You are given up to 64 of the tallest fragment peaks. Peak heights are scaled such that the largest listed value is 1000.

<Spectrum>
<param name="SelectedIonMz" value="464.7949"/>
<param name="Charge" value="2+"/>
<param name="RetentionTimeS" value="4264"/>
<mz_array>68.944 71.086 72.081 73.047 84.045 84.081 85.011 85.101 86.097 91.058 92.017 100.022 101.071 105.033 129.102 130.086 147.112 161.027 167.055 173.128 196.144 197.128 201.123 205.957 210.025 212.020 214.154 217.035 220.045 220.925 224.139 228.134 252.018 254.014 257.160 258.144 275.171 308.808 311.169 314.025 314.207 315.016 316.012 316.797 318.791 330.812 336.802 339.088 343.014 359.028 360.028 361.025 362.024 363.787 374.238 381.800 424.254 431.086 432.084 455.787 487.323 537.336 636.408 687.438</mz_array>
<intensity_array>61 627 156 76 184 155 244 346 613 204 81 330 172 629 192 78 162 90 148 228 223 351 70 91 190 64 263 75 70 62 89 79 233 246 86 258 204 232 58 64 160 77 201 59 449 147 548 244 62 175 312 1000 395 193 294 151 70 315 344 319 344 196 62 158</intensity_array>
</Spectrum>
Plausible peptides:
1. QLSIIVQK - almost certain
Mods: none
Elemental formula: C42H77N11O12
Theoretical neutral mass: 927.5753 Da
Mass error: -0.1 ppm
Intensity explained: 30%
Backbone bonds with an ion: 5 of 7
Measured neutral mass: 927.575 Da
Order not fixed by the main ion series: Q1-L2, S3-I4
Interpreted peaks:
86.097 → immonium L/I
487.323 → y4
455.787 → p-H2O++
374.238 → y3
214.154 → a2
258.144 → y2-NH3
275.171 → y2
537.336 → b5-H2O
129.102 → y1-H2O
84.045 → immonium Q-NH3
101.071 → a1
147.112 → y1
314.207 → int LSI
687.438 → y6
72.081 → immonium V
84.081 → immonium K-NH3
224.139 → b2-H2O
257.160 → y2-H2O
130.086 → y1-NH3
424.254 → b4-H2O
636.408 → b6-H2O
311.169 → b3-H2O

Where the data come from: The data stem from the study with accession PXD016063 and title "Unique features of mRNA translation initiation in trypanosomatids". The study's record names Leishmania tarentolae and Trypanosoma cruzi strain CL Brener. The study determines the cryo-EM structure of the 43S pre-initiation complex from Trypanosoma cruzi and compares features with mammals. Mass spectrometry identified the protein composition of purified initiation complexes, including a kinetoplastid-specific DDX60-like helicase. Protease for the digest: trypsin. The mass spectrometer used for acquisition was Q Exactive.